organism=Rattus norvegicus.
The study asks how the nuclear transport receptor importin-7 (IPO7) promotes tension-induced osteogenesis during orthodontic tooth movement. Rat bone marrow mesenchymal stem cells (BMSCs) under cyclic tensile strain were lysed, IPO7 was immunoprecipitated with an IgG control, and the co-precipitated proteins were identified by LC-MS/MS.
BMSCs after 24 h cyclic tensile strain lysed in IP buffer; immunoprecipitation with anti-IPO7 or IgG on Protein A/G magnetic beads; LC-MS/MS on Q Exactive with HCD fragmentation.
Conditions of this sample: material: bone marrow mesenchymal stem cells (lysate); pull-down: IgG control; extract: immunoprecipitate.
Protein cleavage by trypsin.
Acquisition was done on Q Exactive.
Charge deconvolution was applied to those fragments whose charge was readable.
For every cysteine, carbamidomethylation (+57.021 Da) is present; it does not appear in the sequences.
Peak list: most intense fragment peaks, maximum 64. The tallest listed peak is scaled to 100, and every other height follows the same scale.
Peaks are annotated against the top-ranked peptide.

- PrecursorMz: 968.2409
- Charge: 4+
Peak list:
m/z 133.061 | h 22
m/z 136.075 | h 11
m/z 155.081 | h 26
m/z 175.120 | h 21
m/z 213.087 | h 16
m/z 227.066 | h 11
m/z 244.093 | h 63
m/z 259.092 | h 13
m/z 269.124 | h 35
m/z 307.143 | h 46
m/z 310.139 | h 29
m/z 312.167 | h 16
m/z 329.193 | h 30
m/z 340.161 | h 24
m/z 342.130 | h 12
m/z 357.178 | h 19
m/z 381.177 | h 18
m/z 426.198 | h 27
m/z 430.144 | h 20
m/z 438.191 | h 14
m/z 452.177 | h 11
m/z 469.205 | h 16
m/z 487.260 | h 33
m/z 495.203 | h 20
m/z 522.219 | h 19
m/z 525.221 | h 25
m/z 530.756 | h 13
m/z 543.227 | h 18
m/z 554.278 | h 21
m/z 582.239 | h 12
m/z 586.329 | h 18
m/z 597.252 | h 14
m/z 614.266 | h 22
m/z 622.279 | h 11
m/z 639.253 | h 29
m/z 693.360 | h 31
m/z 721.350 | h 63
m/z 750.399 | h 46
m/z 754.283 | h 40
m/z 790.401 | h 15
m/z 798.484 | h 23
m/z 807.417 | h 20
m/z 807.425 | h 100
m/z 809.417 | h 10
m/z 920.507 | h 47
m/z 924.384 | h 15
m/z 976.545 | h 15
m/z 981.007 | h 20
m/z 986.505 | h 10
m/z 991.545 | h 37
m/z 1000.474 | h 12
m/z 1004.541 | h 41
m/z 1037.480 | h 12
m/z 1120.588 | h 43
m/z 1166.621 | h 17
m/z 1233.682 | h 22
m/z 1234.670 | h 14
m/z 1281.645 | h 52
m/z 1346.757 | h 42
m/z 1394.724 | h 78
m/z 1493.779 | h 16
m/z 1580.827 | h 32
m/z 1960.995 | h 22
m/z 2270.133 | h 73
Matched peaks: {"y1": 175.120, "internal GEG": 244.093, "internal PGN": 269.124, "internal PPD": 310.139, "internal PGNA": 340.161, "internal PDE": 342.130, "internal PPGE": 381.177, "internal PGNAE": 469.205, "internal PPDPD": 522.219, "y4": 554.278, "y6": 750.399, "b9-H2O": 790.401, "y7": 807.425, "y8": 920.507, "a11": 976.545, "y18++": 981.007, "y9": 991.545, "b11": 1004.541, "y10": 1120.588, "y11": 1233.682, "y12": 1346.757, "y18": 1960.995, "y21": 2270.133}
First choice: LGLPPGEGSPVPGNAEAGPPDPDESSVLLEAIGPVHQNR (good, 90%)
Mods: none; Formula: C168H265N47O58; Calculated monoisotopic mass: 3868.9232 Da; Matched intensity: 45%; Cleavages seen: 12 of 38; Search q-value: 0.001